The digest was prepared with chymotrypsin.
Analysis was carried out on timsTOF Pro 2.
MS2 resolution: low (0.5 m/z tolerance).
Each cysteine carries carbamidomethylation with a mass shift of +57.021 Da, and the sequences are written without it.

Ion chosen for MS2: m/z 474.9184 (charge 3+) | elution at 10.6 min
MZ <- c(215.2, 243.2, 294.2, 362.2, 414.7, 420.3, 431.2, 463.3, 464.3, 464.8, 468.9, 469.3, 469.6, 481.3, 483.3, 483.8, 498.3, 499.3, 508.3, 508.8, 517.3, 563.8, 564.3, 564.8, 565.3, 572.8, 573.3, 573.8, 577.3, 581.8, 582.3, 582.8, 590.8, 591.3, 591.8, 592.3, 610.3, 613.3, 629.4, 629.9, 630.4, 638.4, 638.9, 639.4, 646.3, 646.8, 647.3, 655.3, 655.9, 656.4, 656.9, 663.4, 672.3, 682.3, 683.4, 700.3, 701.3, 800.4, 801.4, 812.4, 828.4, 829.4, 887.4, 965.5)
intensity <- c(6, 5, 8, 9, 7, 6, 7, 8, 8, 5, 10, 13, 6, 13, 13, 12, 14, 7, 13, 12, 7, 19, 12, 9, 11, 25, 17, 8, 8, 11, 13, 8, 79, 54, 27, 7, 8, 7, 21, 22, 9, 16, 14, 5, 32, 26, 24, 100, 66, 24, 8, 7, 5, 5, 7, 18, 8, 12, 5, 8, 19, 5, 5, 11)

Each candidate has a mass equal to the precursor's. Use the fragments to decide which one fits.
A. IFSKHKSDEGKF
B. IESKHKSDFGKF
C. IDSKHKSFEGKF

B, IESKHKSDFGKF. Series b and y, matched ions: 9 for A, 15 for B and 4 for C.

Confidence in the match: near certain
Ions assigned:
| m/z | ion |
|---|---|
| 215.2 | a2 |
| 243.2 | b2 |
| 294.2 | y2 |
| 362.2 | b6^2+ |
| 414.7 | y7^2+ |
| 463.3 | b8^2+ |
| 469.3 | parent-H2O^3+ |
| 481.3 | y4-NH3 |
| 483.3 | y8^2+ |
| 498.3 | y4 |
| 577.3 | b5-H2O |
| 590.8 | y10^2+ |
| 613.3 | y5 |
| 629.4 | b11^2+ |
| 646.3 | y11-H2O^2+ |
| 655.3 | y11^2+ |
| 682.3 | y6-H2O |
| 683.4 | y6-NH3 |
| 700.3 | y6 |
| 701.3 | y6 isotope |
| 828.4 | y7 |
| 829.4 | y7 isotope |
| 965.5 | y8 |